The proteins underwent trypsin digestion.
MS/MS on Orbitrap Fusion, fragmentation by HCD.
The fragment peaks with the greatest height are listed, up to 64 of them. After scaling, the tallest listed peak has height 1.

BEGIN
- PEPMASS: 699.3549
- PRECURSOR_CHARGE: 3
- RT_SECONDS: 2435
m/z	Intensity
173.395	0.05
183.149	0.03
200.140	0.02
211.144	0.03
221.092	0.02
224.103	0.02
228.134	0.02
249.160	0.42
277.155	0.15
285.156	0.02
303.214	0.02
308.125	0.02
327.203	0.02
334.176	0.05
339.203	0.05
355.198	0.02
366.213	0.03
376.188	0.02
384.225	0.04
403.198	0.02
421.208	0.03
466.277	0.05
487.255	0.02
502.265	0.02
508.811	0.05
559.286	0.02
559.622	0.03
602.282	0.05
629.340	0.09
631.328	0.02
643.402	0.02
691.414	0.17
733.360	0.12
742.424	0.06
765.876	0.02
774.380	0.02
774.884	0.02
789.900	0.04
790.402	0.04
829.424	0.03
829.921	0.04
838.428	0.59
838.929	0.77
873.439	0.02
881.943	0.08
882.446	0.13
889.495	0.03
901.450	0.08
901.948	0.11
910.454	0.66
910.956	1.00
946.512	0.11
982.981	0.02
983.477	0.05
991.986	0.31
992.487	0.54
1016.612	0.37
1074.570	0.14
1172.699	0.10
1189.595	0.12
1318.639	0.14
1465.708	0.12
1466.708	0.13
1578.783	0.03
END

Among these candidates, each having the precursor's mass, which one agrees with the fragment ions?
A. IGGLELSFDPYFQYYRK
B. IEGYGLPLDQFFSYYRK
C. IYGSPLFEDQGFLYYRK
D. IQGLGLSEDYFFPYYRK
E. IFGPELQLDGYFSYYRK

C - IYGSPLFEDQGFLYYRK.

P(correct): 0.99
Marked peaks: 183.149 = internal-PL-28, 211.144 = internal-PL, 221.092 = internal-YG, 249.160 = a(2), 277.155 = b(2), 303.214 = y(2), 308.125 = internal-YGS, 334.176 = b(3), 355.198 = internal-GSPL, 403.198 = b(4)-18, 421.208 = b(4), 466.277 = y(3), 487.255 = internal-PLFE, 602.282 = internal-PLFED, 629.340 = y(4), 733.360 = y(11)^2, 742.424 = y(5), 789.900 = y(12)^2, 790.402 = y(12)^2 isotope, 829.424 = y(13)-18^2, 829.921 = y(13)-17^2, 838.428 = y(13)^2, 838.929 = y(13)^2 isotope, 881.943 = y(14)^2, 882.446 = y(14)^2 isotope, 889.495 = y(6), 901.450 = y(15)-18^2, 901.948 = y(15)-17^2, 910.454 = y(15)^2, 910.956 = y(15)^2 isotope, 946.512 = y(7), 982.981 = y(16)-18^2, 983.477 = y(16)-17^2, 991.986 = y(16)^2, 992.487 = y(16)^2 isotope, 1074.570 = y(8), 1189.595 = y(9), 1318.639 = y(10), 1465.708 = y(11), 1466.708 = y(11) isotope, 1578.783 = y(12)